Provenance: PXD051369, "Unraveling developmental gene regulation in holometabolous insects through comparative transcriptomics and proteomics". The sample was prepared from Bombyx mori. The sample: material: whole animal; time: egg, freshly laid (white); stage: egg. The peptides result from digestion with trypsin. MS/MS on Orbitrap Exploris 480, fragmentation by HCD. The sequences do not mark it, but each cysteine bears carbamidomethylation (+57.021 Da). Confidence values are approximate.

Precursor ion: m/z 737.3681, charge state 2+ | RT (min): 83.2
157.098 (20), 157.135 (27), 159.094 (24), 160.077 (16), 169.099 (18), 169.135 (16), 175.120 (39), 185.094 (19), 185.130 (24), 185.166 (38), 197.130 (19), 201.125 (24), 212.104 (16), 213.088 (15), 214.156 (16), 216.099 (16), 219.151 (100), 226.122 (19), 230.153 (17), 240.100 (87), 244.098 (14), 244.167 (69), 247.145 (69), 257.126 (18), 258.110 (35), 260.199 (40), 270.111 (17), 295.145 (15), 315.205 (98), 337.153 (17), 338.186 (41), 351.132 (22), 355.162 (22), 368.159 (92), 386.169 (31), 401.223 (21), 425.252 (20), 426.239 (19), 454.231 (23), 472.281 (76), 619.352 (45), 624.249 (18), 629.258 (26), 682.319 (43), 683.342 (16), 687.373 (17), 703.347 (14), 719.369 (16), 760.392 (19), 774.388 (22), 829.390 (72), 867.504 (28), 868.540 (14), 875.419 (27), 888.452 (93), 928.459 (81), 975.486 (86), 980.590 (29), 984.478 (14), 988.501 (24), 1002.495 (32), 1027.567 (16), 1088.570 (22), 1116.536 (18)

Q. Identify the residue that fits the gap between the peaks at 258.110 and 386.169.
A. For a gap of 128.059, the match is glutamine (Q), with residue mass 128.059.

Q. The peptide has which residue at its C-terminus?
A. Lysine, i.e. K.

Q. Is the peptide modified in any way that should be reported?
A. No, there is none to report.

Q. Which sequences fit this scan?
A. EQQISPGDFPDIK 99%

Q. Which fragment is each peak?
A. y2 at 260.20, y4 at 472.28, y5 at 619.35, y8 at 888.45, y9 at 975.49, y10 at 1088.57, b2 at 258.11, b3 at 386.17, b6 at 683.34, b2-18 at 240.10, b3-18 at 368.16, int. PGD at 270.11, int. QISP at 426.24, int. PGDFPD at 629.26

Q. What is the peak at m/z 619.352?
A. Peak at m/z 619.352, assigned y5: the last 5 residues (FPDIK), charge 1+.

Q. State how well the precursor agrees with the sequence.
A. The calculated value is m/z 737.3646, and the resulting error is +4.7 ppm.

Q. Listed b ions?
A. b2, b3 and b6.

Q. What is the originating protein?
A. Achaete scute target 1 (A0A8R2G8Y0), residues 342 to 354 (shared; other genes: 1).